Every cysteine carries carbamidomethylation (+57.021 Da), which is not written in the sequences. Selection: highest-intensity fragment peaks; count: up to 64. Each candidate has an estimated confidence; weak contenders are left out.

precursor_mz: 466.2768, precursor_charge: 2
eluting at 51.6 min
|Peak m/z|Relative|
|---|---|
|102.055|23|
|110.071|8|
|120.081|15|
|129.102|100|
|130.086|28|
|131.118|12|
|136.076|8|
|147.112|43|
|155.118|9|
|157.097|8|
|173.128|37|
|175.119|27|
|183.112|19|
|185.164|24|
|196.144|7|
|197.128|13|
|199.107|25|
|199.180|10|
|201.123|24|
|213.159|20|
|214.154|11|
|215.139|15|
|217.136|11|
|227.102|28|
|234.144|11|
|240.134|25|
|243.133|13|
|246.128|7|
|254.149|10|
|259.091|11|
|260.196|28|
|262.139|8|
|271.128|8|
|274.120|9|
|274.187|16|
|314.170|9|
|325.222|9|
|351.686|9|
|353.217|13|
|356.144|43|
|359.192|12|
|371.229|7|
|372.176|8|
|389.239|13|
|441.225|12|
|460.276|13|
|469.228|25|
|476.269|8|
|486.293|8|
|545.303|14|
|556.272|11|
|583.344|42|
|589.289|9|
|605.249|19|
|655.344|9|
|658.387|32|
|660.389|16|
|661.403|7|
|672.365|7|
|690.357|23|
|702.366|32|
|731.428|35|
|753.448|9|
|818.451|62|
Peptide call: ISASLAELK
Probability: 99%
Mass error: +0.5 ppm; Bond coverage: 7 of 8; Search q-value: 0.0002; Taxon: Homo sapiens; Measured neutral mass: 930.539 Da; Residues whose order the peaks leave open: I1-S2
Matched peaks: 102.055 imm. E | 129.102 y1-H2O | 130.086 y1-NH3 | 147.112 y1 | 173.128 a2 | 183.112 b2-H2O | 201.123 b2 | 254.149 b3-H2O | 260.196 y2 | 314.170 internal LAE | 359.192 b4 | 371.229 y3-H2O | 389.239 y3 | 460.276 y4 | 660.389 y6 | 731.428 y7

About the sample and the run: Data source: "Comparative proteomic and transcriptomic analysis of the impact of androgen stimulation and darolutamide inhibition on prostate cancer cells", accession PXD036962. Derived from Homo sapiens. Sample conditions: strain: VCaP; material: prostate cancer cell line. Digestion of the proteins employed trypsin. Data were collected with HCD fragmentation on Q Exactive Plus.